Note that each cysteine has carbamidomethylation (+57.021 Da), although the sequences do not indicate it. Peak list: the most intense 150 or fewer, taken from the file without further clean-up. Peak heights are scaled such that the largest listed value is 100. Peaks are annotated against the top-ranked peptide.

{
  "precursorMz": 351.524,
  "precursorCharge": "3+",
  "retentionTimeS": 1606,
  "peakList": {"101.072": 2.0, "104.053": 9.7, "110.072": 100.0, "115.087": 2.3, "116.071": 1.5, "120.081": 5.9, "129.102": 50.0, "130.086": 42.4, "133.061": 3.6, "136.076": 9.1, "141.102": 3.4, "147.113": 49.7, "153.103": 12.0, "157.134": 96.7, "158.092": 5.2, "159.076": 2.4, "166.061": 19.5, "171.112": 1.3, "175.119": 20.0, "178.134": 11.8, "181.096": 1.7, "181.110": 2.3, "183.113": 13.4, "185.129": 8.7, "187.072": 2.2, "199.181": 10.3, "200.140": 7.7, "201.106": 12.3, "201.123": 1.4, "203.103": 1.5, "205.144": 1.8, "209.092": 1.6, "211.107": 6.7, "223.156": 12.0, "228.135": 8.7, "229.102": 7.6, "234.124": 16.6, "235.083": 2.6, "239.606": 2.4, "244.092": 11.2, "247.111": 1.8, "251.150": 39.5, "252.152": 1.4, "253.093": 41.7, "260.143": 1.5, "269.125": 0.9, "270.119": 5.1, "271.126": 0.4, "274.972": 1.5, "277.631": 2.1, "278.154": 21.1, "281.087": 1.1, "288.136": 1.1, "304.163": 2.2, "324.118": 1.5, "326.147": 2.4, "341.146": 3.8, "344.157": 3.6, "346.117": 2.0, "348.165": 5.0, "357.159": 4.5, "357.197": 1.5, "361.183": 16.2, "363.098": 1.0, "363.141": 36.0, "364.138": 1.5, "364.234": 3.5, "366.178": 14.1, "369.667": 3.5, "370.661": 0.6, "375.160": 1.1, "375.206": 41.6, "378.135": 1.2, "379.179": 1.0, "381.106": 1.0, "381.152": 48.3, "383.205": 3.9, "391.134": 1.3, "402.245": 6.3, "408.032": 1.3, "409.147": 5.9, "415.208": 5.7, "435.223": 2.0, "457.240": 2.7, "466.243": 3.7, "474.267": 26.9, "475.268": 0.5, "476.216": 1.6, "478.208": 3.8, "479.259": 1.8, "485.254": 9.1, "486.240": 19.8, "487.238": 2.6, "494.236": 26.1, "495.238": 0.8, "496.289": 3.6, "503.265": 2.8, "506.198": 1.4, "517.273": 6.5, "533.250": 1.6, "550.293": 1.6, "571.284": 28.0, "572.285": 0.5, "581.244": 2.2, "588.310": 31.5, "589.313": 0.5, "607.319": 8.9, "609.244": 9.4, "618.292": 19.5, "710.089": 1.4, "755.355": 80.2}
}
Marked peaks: y1 (147.113), y2 (278.154), y3 (375.206), y4 (503.265), y5 (618.292), y6 (755.355), b2 (185.129), y1-18 (129.102), y1-17 (130.086), y2-18 (260.143), y3-18 (357.197), y4-18 (485.254), y4-17 (486.240), y6-17^2 (369.667), a2 (157.134), PM-28 internal (201.106), LH-28 internal (223.156), PM internal (229.102), DQ internal (244.092), LH internal (251.150), HD internal (253.093), DQP internal (341.146), QPM internal (357.159), LLH internal (364.234), LHD internal (366.178), HDQ internal (381.152), HDQP internal (478.208), LLHD internal (479.259), LHDQ internal (494.236), immonium Q (101.072), immonium M (104.053), immonium H (110.072), LH internal M+1 (252.152), LHDQ internal M+1 (495.238)
Putative peptide: ALLHDQPMK, 99%
Explained intensity: 65%
Backbone bonds with an ion: 7 of 8
Protein: Cytochrome bd ubiquinol oxidase subunit 1 (cydA, A0A0B7GTI3)
Observed mass: 1051.550 Da
Residues whose order the peaks leave open: A1-L2

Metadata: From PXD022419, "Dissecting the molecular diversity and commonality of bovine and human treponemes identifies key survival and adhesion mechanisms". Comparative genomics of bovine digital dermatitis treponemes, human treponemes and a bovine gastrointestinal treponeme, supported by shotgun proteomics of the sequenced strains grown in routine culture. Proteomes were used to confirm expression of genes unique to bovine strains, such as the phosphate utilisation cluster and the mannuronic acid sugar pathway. Sample details: material: cell pellet. The digesting enzyme was trypsin. What were the spectra measured on? Q Exactive.